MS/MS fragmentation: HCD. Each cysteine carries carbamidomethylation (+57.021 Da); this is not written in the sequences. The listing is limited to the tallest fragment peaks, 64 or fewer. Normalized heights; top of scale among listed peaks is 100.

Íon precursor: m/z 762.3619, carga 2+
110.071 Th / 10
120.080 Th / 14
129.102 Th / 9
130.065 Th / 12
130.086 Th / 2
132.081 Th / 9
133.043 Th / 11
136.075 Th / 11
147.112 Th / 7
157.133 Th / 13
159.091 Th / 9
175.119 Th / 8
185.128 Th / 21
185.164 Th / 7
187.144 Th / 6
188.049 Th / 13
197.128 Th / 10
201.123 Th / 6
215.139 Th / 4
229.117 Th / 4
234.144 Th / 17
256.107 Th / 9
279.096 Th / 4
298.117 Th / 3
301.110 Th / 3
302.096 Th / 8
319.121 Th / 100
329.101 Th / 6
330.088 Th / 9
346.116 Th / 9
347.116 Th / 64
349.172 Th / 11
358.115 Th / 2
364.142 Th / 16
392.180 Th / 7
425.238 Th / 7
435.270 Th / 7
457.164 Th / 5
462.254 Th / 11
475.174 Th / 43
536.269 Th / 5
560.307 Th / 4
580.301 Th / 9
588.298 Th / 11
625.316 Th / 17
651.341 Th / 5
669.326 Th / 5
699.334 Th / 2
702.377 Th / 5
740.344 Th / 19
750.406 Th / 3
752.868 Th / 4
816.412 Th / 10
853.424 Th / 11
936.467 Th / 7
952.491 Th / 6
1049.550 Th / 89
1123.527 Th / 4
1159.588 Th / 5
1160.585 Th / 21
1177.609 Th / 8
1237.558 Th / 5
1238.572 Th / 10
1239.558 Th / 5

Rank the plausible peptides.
{"CWQPVIDYIDSK": 0.99}

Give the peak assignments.
147.112 y1 | 234.144 y2 | 349.172 y3 | 462.254 y4 | 625.316 y5 | 740.344 y6 | 853.424 y7 | 952.491 y8 | 1049.550 y9 | 1177.609 y10 | 347.116 b2 | 475.174 b3 | 129.102 y1-H2O | 130.086 y1-NH3 | 1159.588 y10-H2O | 1160.585 y10-NH3 | 580.301 y10-H2O^2 | 457.164 b3-H2O | 133.043 a1 | 319.121 a2 | 197.128 int PV | 201.123 int ID-CO | 229.117 int ID | 279.096 int DY | 392.180 int IDY | 425.238 int PVID | 588.298 int PVIDY | 136.075 imm. Y | 159.091 imm. W

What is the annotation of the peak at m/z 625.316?
At m/z 625.316: y5, corresponding to the last 5 residues (YIDSK), charge 1+.